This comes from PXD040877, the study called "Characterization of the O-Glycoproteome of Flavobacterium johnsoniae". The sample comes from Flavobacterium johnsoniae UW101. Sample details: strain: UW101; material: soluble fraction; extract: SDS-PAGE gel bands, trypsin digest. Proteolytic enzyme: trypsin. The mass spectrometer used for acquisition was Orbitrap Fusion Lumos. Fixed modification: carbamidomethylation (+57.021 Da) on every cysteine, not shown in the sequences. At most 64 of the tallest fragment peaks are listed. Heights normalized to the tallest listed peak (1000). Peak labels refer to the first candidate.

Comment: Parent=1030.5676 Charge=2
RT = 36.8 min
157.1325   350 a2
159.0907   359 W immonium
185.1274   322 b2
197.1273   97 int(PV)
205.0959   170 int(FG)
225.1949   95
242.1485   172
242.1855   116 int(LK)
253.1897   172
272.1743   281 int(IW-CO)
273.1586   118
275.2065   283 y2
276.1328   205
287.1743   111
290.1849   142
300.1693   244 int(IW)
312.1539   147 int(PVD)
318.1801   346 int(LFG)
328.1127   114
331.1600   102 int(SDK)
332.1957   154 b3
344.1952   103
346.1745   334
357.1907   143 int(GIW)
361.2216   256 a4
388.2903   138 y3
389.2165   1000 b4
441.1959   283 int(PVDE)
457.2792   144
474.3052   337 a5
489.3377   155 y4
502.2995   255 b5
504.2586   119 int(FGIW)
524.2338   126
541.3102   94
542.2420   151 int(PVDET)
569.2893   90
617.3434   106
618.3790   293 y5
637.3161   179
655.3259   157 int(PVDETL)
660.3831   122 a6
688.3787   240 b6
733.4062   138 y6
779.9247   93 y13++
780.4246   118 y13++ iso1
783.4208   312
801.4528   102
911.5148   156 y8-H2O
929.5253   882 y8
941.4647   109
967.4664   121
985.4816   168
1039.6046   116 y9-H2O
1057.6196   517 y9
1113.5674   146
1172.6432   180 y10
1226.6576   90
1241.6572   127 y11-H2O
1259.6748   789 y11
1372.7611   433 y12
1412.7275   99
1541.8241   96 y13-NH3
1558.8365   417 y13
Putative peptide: ALFGIWLSDKPVDETLKK (confidence 0.99)
Modified residues: none
Formula: C97H154N22O27
Intensity explained: 76%
Cleavages seen: 14 of 17
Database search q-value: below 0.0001
Precursor neutral mass: 2059.121 Da
Stretches of unproven order: A1-L2, P11-V12